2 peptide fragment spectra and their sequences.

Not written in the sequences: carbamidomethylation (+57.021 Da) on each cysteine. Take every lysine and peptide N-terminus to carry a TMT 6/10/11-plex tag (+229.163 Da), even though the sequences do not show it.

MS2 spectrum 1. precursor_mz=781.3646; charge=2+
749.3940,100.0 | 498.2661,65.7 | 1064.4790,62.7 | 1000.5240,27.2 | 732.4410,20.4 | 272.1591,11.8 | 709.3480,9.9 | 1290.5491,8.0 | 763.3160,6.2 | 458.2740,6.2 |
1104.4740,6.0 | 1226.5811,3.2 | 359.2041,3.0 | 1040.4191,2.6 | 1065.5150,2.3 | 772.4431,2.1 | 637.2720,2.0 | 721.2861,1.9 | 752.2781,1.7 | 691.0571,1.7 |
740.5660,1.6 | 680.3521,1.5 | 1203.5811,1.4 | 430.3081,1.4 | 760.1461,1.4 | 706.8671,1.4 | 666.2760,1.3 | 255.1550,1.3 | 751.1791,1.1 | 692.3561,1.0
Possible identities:
* EVPM[Oxidation]CSDPEPR (fairly high, 90%)
Modified residues: oxidation on M4; Formula: C61[13C]4H105N16[15N]O23S2; Neutral mass: 1560.715 Da
Interpreted peaks: 498.2661 (y4+); 1064.4790 (b7+); 1290.5491 (b9+); 458.2740 (b2+); 1104.4740 (y9+); 359.2041 (b1+); 255.1550 (y2-NH3+)

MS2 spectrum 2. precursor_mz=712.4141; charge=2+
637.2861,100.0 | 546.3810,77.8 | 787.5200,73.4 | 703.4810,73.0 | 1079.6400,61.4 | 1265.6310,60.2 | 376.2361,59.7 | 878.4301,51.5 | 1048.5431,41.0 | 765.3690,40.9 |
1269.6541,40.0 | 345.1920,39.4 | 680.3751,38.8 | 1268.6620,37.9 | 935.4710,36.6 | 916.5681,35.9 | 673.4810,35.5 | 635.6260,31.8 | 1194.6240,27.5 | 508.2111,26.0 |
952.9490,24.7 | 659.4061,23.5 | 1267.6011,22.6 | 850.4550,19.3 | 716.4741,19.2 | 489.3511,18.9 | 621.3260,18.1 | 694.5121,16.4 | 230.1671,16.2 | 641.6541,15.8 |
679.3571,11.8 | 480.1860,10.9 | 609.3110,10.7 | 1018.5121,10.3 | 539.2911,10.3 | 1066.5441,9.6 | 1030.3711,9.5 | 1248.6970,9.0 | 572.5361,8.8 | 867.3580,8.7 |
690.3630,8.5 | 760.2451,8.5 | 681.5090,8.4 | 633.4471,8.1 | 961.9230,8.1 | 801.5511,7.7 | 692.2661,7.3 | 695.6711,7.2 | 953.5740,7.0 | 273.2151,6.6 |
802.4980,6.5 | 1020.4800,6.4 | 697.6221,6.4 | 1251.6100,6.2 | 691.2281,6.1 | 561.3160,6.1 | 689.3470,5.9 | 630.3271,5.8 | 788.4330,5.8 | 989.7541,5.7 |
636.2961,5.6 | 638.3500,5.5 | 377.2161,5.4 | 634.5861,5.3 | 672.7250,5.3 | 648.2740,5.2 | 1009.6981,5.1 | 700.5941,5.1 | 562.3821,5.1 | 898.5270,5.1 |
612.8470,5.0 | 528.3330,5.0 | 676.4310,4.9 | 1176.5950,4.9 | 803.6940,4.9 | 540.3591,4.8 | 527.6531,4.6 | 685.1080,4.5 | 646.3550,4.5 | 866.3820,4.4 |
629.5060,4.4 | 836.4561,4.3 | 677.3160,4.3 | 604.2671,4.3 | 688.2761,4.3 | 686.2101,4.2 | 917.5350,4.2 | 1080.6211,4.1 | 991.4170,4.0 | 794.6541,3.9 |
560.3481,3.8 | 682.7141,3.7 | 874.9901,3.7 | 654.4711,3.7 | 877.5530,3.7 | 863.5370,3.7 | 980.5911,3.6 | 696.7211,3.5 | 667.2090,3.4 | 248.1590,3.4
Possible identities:
* DYEAGLGLK (high, 99%)
Modified residues: only the fixed ones; Formula: C59[13C]8H108N12[15N]2O19; Neutral mass: 1422.814 Da
Interpreted peaks: 637.2861 (b3+); 546.3810 (y3+); 787.5200 (y6+); 1079.6400 (y8+); 878.4301 (b6+); 1048.5431 (b8+); 765.3690 (b5+); 345.1920 (b1+); 935.4710 (b7+); 916.5681 (y7+); 850.4550 (a6+); 716.4741 (y5+); 489.3511 (y2+); 230.1671 (tag ion); 609.3110 (a3+); 898.5270 (y7-H2O+)

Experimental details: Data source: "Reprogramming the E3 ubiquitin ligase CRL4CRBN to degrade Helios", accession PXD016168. The sample originates from Homo sapiens. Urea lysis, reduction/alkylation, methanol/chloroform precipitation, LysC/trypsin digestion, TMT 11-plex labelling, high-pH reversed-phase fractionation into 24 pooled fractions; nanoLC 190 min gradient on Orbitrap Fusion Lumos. Proteolysis was carried out with trypsin. The measurements used Orbitrap Fusion Lumos as the mass spectrometer and CID for fragmentation.